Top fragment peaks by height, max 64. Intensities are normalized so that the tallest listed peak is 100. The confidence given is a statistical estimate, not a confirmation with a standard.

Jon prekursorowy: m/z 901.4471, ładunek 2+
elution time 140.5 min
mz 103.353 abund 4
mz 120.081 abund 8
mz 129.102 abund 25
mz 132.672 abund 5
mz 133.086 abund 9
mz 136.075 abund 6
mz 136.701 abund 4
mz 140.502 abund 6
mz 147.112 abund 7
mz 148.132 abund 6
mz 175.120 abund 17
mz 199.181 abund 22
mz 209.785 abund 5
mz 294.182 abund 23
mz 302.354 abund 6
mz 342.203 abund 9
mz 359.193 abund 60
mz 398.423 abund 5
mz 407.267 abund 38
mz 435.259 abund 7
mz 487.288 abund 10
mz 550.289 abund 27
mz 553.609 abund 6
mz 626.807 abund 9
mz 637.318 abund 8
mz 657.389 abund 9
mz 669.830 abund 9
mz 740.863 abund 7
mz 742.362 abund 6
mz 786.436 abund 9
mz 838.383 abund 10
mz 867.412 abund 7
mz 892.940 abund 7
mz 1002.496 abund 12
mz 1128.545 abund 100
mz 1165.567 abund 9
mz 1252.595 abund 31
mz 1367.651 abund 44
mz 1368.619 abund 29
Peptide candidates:
#1 (pyro)-QPLIDSYSEEGLKPDK (0.99)
Modifications: cyclisation to pyroglutamate on the N-terminus
Formula: C80H124N18O29
Calculated monoisotopic mass: 1800.8782 Da
Cleavages seen: 10 of 15
Protein: Phosphatidylcholine translocator ABCB4 (ABCB4, P21439)
Position in protein: 1014-1029
Neutral mass: 1800.880 Da
Interpreted peaks:
y1-H2O+	129.102
imm(Y)	136.075
y1+	147.112
a3+	294.182
internal LID	342.203
y3+	359.193
a4+	407.267
b4+	435.259
y4+	487.288
b5+	550.289
y11++	626.807
b6+	637.318
y6+	657.389
y13++	740.863
y7+	786.436
parent-NH3++	892.940
y9+	1002.496
y10+	1165.567
y11+	1252.595
y12+	1367.651

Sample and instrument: The sample was prepared from Homo sapiens. Experimental condition: method: Q Exactive, LC-MS/MS. The digestion used trypsin. How were the ions fragmented? By HCD.